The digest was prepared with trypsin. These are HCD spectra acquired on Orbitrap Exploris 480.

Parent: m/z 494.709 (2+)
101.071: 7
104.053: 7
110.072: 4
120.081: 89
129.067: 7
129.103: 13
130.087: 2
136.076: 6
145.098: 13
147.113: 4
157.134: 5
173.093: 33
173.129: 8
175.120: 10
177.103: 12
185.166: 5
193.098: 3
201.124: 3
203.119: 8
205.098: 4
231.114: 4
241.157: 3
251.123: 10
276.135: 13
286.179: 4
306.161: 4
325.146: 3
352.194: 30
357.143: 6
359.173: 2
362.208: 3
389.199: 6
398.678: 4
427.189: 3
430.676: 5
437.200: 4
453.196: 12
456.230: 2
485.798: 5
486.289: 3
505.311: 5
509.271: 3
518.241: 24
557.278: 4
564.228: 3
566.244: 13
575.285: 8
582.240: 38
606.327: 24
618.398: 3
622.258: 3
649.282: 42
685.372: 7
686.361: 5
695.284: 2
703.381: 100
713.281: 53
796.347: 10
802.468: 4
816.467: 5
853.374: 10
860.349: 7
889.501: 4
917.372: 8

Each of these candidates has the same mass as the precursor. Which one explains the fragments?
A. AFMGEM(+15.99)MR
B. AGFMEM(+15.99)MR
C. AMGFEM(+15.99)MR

B
Matches (b and y ions) = 5 for A, 11 for B and 5 for C.

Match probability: 0.85
Not ruled out: AGFMEMM(+15.99)R, probability 0.10
Peak identities (first sequence):
| m/z | ion |
|---|---|
| 101.071 | a2 |
| 104.053 | M immonium |
| 120.081 | F immonium |
| 129.067 | b2 |
| 175.120 | y1 |
| 276.135 | b3 |
| 306.161 | y2 |
| 325.146 | y5-CH4SO(2+) |
| 357.143 | y5(2+) |
| 389.199 | y3-CH4SO |
| 398.678 | y6-CH4SO(2+) |
| 430.676 | y6(2+) |
| 453.196 | y3 |
| 518.241 | y4-CH4SO |
| 564.228 | y4-H2O |
| 582.240 | y4 |
| 649.282 | y5-CH4SO |
| 713.281 | y5 |
| 796.347 | y6-CH4SO |
| 853.374 | y7-CH4SO |
| 860.349 | y6 |
| 917.372 | y7 |
Further peaks fit a co-eluting peptide: TAIPPFNTK (2+, m/z 494.78): y1 147.113, b2 173.093, b3 286.179, y4 509.271, y5 606.327, y6 703.381, y7 816.467